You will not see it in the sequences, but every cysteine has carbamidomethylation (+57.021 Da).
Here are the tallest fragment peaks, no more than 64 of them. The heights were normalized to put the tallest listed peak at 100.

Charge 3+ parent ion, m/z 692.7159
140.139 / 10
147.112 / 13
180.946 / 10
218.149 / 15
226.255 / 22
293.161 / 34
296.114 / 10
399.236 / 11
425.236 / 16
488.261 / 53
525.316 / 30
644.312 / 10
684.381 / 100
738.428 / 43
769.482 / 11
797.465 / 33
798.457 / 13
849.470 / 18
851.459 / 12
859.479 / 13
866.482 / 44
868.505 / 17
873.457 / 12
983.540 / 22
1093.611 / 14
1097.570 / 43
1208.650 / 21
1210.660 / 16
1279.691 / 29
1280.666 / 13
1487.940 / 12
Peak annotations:
m/z 147.112: y1
m/z 218.149: y2
m/z 293.161: b5^2
m/z 399.236: b7^2
m/z 425.236: y8-17^2
m/z 488.261: b4
m/z 525.316: y5
m/z 684.381: b6
m/z 738.428: y7
m/z 797.465: b7
m/z 849.470: y8-17
m/z 866.482: y8
m/z 868.505: b8
m/z 873.457: b17^2
m/z 983.540: b9
m/z 1093.611: y11
m/z 1097.570: b11
m/z 1208.650: y12
m/z 1210.660: b12
m/z 1279.691: y13
Interpretation: (+27.99)-RFGVPVIADGGIQNVGHIAK (confidence 85%)
PTMs: formylation on the N-terminus; Molecular formula: C93H150N28O26; Precursor error: -0.8 ppm; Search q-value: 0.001; Protein match: Inosine-5'-monophosphate dehydrogenase 2 (IMPDH2, P12268); Residues: 356-375

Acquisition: Organism of origin: Homo sapiens. Experimental condition: strain: HUVEC; material: endothelial cell lysate; extract: EZH2 immunoprecipitate; treatment: GSNO; dose: 100 µM. Protease: trypsin. Instrument: Orbitrap Exploris 240; fragmentation: HCD.